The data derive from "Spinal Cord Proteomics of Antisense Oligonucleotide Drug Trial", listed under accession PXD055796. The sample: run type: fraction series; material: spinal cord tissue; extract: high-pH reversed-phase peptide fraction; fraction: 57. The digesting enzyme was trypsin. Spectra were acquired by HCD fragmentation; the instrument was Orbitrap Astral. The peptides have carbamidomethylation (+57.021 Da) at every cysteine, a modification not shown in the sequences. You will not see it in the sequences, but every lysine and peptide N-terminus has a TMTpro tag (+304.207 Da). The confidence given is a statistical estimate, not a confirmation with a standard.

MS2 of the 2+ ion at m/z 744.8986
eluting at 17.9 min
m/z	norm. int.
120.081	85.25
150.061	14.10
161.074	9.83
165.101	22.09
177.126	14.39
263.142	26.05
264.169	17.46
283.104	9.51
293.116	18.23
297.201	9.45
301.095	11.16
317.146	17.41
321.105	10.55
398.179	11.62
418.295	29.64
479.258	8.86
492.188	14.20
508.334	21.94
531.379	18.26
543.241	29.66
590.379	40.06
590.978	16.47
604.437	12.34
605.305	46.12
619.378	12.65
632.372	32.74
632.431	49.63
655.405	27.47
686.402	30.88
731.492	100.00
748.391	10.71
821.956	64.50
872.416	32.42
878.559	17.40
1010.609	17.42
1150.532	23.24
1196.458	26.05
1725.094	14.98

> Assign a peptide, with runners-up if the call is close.
LLTVFCGMLM
Assignment confidence: confident, 99%

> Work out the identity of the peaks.
- 150.06: y1
- 263.14: y2
- 418.30: b1
- 531.38: b2
- 632.43: b3
- 731.49: b4
- 878.56: b5
- 604.44: a3
- 120.08: imm F